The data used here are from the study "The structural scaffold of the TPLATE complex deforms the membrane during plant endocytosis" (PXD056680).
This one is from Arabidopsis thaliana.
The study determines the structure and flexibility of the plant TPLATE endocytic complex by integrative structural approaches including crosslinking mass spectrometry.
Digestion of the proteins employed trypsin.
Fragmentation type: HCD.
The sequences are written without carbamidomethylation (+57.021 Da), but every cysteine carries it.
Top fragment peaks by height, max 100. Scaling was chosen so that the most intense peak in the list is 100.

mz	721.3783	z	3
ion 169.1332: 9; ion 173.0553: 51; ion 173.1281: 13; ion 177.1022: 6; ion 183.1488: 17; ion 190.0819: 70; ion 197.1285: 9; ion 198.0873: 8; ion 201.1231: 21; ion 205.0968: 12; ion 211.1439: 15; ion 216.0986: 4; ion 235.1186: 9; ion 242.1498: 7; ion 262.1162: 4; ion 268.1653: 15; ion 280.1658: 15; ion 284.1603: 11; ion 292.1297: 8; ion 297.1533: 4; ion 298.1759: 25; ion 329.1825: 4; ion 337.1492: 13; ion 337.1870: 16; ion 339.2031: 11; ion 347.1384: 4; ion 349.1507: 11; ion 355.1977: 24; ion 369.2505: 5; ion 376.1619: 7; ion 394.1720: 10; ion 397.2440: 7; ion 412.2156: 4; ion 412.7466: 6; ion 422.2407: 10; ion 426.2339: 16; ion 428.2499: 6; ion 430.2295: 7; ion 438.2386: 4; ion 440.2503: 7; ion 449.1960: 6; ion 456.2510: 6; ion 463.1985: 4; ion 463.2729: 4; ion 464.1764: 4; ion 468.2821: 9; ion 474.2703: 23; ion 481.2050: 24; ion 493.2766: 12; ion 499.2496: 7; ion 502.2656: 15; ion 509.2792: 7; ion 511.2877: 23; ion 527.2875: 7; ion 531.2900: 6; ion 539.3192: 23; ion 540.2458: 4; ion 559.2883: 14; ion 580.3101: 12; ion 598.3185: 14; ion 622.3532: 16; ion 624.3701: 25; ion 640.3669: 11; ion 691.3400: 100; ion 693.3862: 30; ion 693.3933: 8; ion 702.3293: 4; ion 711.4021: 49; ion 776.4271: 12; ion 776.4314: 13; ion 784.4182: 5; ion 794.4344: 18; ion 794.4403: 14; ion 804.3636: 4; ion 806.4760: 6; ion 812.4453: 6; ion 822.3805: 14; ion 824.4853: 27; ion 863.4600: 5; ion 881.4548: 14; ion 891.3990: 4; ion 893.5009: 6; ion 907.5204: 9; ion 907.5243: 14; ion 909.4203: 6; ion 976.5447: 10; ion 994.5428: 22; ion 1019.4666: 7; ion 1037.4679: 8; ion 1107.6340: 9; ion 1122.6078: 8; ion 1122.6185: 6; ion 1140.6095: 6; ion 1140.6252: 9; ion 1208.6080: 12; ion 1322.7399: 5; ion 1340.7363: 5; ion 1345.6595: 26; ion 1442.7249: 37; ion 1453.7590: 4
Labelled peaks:
internal-PV-CO 169.1332
y(2)-NH3 173.0553
a(2) 173.1281
internal-GF-CO 177.1022
internal-PL-CO 183.1488
y(2) 190.0819
internal-PV 197.1285
internal-QS-H2O 198.0873
b(2) 201.1231
internal-GF 205.0968
internal-PL 211.1439
internal-QS 216.0986
internal-IQ 242.1498
internal-GFG 262.1162
internal-PVA 268.1653
b(3)-H2O 280.1658
internal-SPV 284.1603
internal-SGF 292.1297
b(3) 298.1759
internal-IQS 329.1825
y(3) 337.1492
internal-PVAA 339.2031
internal-QSM 347.1384
internal-SGFG 349.1507
internal-SPVA 355.1977
a(4) 369.2505
y(4)-H2O 376.1619
y(4) 394.1720
b(4) 397.2440
internal-STIQ 430.2295
internal-PVAAT 440.2503
y(5)-H2O 463.1985
y(5)-NH3 464.1764
b(5) 468.2821
y(5) 481.2050
internal-PLSGF 502.2656
internal-PVAATA 511.2877
b(6) 539.3192
internal-PLSGFG 559.2883
b(7)-H2O 622.3532
b(7) 640.3669
y(7) 691.3400
b(8)-H2O 693.3933
b(8) 711.4021
y(8)-H2O 804.3636
b(9)-H2O 806.4760
y(8) 822.3805
b(9) 824.4853
y(9)-H2O 891.3990
b(10)-H2O 893.5009
y(9) 909.4203
y(10)-H2O 1019.4666
y(10) 1037.4679
b(12)-H2O 1107.6340
b(14)-H2O 1322.7399
b(14) 1340.7363
b(15)-H2O 1453.7590
Likeliest peptide: ISPVAATAISTIQSMPLSGFGN [high, 99%]
Precursor mass error: +1.9 ppm; Bonds covered: 16 of 21; Observed mass: 2161.113 Da; Order not fixed by the main ion series: I1-S2, S10-I12, P16-L17, G21-N22